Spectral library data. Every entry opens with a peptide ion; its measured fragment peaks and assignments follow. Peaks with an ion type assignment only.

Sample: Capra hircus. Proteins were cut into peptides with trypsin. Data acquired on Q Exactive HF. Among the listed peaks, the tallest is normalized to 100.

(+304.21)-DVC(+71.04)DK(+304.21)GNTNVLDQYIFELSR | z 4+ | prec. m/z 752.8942
101.071,"12" <imm Q>;
136.076,"68" <imm Y>;
175.119,"22" <y1>;
216.098,"11" <NT internal>;
244.094,"18" <DQ internal>;
245.124,"12" <y2-NH3>;
262.150,"14" <y2>;
277.118,"17" <FE internal>;
375.235,"24" <y3>;
420.236,"58" <b1>;
504.279,"26" <y4>;
519.304,"37" <b2>;
620.840,"34" <b5^2>;
649.352,"22" <b6^2>;
651.346,"93" <y5>;
693.348,"11" <b3>;
706.374,"26" <b7^2>;
756.896,"12" <b8^2>;
764.430,"65" <y6>;
808.379,"32" <b4>;
813.917,"100" <b9^2>;
863.452,"27" <b10^2>;
927.494,"39" <y7>;
977.508,"19" <b12^2>;
1038.521,"17" <y8-NH3>;
1055.554,"24" <y8>;
1170.579,"34" <y9>;
1283.672,"12" <y10>
Match confidence: 90%

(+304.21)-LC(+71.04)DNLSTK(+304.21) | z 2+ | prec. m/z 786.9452
305.209,"33" <tag ion>;
390.295,"16" <a1>;
418.293,"100" <b1>;
451.313,"25" <y1>;
552.369,"19" <y2>;
592.343,"24" <b2>;
707.366,"34" <b3>;
821.410,"45" <b4>;
934.494,"23" <b5>;
1138.576,"18" <y7-NH3>;
1155.594,"47" <y7>
Match confidence: 90%

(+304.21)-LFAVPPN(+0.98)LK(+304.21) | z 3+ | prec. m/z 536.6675
213.087,"31" <PN(+0.98) internal>;
310.140,"34" <PPN(+0.98) internal>;
388.742,"80" <y4^2>;
390.297,"15" <a1>;
418.291,"85" <b1>;
423.221,"4" <PPN(+0.98)L internal>;
437.268,"49" <y5^2>;
451.313,"51" <y1>;
564.397,"60" <y2>;
565.359,"89" <b2>;
608.403,"18" <a3>;
636.397,"100" <b3>;
679.424,"49" <y3>;
707.470,"7" <a4>;
735.465,"18" <b4>;
776.476,"23" <y4>;
873.528,"4" <y5>
Match confidence: 99%